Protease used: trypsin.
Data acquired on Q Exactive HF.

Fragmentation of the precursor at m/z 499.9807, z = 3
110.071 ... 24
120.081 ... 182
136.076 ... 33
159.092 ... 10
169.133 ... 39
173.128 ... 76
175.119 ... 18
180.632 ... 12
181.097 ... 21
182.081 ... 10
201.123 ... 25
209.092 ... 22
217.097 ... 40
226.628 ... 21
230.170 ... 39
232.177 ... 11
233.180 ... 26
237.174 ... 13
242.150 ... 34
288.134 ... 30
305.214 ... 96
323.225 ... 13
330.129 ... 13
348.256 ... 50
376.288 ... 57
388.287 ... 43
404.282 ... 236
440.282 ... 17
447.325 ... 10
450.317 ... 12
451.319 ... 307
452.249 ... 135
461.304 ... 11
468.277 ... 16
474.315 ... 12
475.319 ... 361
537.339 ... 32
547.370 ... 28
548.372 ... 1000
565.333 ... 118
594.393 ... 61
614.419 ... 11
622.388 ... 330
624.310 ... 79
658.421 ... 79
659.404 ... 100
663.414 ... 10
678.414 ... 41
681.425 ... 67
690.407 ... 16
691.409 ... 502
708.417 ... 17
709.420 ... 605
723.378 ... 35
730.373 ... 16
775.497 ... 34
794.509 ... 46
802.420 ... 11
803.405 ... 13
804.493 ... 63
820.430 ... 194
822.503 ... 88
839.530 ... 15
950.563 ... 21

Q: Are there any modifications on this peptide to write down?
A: Yes - a TMTpro tag on the N-terminus and a TMTpro tag on K8.

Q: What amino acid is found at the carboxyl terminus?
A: Lysine [K].

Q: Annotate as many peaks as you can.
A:
immonium F 120.08
SL-28 internal 173.13
SL internal 201.12
LQ internal 242.15
whole tag 305.21
a1 376.29
b1 404.28
a2 447.33
y1 451.32
b2 475.32
y2 548.37
a3 594.39
b3 622.39
y3-18 658.42
y3-17 659.40
a4 681.43
b4-18 691.41
b4 709.42
a5 794.51
b5-18 804.49
b5 822.50
b6 950.56

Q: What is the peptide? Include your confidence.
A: [TMTpro]-VAFSLQPK[TMTpro] (confident, 99%)

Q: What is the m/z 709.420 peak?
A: The peak at m/z 709.420 is assigned to b4, which represents the first 4 residues (VAFS), charge 1+.

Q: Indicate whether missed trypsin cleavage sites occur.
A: Zero.